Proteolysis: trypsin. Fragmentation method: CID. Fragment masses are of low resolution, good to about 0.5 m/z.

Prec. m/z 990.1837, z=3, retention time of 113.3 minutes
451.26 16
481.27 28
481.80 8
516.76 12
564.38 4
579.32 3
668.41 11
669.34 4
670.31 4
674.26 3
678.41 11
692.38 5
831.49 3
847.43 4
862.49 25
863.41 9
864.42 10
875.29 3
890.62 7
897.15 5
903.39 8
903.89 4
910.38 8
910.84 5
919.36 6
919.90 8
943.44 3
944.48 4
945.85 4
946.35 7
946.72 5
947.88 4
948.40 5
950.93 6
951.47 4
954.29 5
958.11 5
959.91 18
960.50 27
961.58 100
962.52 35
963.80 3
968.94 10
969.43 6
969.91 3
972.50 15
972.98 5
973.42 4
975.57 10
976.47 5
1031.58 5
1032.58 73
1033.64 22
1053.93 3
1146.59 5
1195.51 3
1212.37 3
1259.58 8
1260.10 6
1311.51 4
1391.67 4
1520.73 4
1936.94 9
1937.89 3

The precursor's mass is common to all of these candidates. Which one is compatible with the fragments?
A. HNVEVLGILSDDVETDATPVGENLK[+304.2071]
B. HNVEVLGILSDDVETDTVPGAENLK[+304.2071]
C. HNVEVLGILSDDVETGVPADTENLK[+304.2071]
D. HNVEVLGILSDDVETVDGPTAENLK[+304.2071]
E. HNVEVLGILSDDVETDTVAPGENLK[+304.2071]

Which one? E, HNVEVLGILSDDVETDTVAPGENLK[+304.2071]. b and y ions with a match: 17 for A, 19 for B, 15 for C, 15 for D and 22 for E.

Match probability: 99%
Fragment assignments: [(961.58, "y6"), (1032.58, "y7"), (962.52, "y6 iso1"), (481.27, "y6^2"), (862.49, "b8"), (1033.64, "y7 iso1"), (959.91, "b18-H2O^2"), (451.26, "y1"), (516.76, "y7^2"), (678.41, "y3"), (975.57, "b9"), (968.94, "b18^2"), (864.42, "y5"), (863.41, "b8 iso1"), (1936.94, "b18"), (1259.58, "b24^2"), (910.38, "b17-H2O^2"), (919.90, "b17^2"), (692.38, "b6"), (976.47, "b9 iso1"), (564.38, "y2"), (847.43, "y5-NH3"), (1391.67, "b13"), (1520.73, "b14"), (944.48, "y6-NH3"), (1937.89, "b18 iso1"), (943.44, "y6-H2O"), (579.32, "b5"), (1053.93, "y17^2")]